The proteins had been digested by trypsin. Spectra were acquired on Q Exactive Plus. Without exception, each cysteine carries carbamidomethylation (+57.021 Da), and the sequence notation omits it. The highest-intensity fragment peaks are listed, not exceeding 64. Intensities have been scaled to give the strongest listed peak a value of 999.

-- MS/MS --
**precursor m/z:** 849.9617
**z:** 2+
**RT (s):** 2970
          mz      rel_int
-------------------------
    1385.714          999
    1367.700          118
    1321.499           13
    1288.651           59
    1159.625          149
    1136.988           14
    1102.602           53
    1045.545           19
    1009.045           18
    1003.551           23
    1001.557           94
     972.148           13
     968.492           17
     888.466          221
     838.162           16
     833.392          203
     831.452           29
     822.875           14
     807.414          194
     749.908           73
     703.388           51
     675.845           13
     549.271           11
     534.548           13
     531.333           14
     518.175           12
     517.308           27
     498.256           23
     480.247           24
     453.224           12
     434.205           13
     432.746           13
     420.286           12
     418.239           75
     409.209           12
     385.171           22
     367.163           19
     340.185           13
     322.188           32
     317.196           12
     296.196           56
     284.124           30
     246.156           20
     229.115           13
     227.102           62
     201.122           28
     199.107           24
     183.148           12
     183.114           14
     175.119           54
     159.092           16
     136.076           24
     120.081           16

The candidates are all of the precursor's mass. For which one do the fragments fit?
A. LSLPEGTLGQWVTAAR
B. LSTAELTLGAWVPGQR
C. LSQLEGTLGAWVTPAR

Select A (LSLPEGTLGQWVTAAR). The number of matched b and y ions is 15 for A, 3 for B and 4 for C.

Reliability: 0.99
Ions assigned:
- imm(W), 159.092
- y1, 175.119
- b2-H2O, 183.114
- internal-PE-CO, 199.107
- b2, 201.122
- internal-PE, 227.102
- y2, 246.156
- internal-PEG, 284.124
- b3-H2O, 296.196
- y3, 317.196
- internal-LPE, 340.185
- internal-PEGT, 385.171
- y4, 418.239
- internal-PEGTL, 498.256
- y5, 517.308
- y6, 703.388
- y14 2+, 749.908
- y7, 831.452
- y8, 888.466
- y9, 1001.557
- y10, 1102.602
- y11, 1159.625
- y12, 1288.651
- y13-H2O, 1367.700
- y13, 1385.714